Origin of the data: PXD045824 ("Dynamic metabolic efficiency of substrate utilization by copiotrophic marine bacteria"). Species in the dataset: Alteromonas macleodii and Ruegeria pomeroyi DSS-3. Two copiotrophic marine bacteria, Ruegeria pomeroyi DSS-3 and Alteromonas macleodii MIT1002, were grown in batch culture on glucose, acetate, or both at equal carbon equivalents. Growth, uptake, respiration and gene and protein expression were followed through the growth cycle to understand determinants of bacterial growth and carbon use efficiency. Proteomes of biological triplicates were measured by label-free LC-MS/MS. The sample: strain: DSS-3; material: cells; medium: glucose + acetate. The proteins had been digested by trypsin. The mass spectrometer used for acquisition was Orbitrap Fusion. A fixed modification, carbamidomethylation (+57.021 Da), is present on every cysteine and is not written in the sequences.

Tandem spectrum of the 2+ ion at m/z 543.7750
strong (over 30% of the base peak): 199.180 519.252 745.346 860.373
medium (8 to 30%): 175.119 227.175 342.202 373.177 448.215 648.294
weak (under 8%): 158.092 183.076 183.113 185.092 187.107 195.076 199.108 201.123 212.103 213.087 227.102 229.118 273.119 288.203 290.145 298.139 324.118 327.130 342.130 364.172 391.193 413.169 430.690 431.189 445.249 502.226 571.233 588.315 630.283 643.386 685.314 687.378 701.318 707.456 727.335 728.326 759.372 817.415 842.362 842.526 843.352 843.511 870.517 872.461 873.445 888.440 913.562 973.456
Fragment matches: 158.09 (y1-NH3) | 175.12 (y1) | 185.09 (internal DP-CO) | 199.11 (internal PE-CO) | 199.18 (a2) | 201.12 (internal ID-CO) | 213.09 (internal DP) | 227.10 (internal PE) | 227.18 (b2) | 229.12 (internal ID) | 273.12 (y2-NH3) | 290.15 (y2) | 298.14 (internal PEA) | 324.12 (internal DPE-H2O) | 342.13 (internal DPE) | 342.20 (b3) | 364.17 (y7-H2O^2) | 373.18 (y7^2) | 391.19 (y3) | 413.17 (internal DPEA) | 430.69 (y8^2) | 431.19 (y4-NH3) | 448.22 (y4) | 502.23 (y5-NH3) | 519.25 (y5) | 571.23 (internal PEAGTD) | 630.28 (y6-H2O) | 648.29 (y6) | 727.34 (y7-H2O) | 728.33 (y7-NH3) | 745.35 (y7) | 842.36 (y8-H2O) | 843.35 (y8-NH3) | 860.37 (y8) | 973.46 (y9)
Best hit: LIDPEAGTDR
Reliability: almost certain
Modifications: none; Elemental formula: C45H75N13O18; Calculated monoisotopic mass: 1085.5353 Da; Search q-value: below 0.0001; From protein: Dihydroorotase, multifunctional complex type (SPO0284, Q5LX78); Protein positions: 11-20; Organism: Ruegeria pomeroyi; Neutral mass: 1085.535 Da